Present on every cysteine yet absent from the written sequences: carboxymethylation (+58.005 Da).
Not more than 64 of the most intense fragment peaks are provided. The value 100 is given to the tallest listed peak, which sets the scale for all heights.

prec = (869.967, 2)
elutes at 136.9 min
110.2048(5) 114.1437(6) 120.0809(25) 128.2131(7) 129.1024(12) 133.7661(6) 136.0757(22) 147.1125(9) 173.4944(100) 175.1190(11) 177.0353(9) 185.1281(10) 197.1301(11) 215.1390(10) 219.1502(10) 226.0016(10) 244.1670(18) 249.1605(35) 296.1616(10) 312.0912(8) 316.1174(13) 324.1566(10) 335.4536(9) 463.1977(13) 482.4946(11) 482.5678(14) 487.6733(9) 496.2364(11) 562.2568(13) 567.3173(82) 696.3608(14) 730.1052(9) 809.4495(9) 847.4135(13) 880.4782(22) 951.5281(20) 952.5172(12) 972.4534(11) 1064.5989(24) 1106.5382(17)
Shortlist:
1) VFDEAILAALEPPEPK, 99%
Monoisotopic mass: 1737.9189 Da | Intensity explained: 42% | Cleavages seen: 9 of 15 | Protein: Cell division control protein 42 homolog (CDC42, P60953) | Location: 168-183 | Taxon: Homo sapiens | Precursor neutral mass: 1737.919 Da
Ions assigned: 120.0809 [F immonium], 129.1024 [y1-H2O+], 147.1125 [y1+], 219.1502 [a2+], 244.1670 [y2+], 316.1174 [int(DEA)], 324.1566 [int(EPP)], 562.2568 [b5+], 567.3173 [y5+], 696.3608 [y6+], 809.4495 [y7+], 880.4782 [y8+], 951.5281 [y9+], 1064.5989 [y10+]

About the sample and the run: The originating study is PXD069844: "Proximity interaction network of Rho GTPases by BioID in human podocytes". Sample species: Homo sapiens. Cleavage enzyme: trypsin. Acquired on Orbitrap Fusion.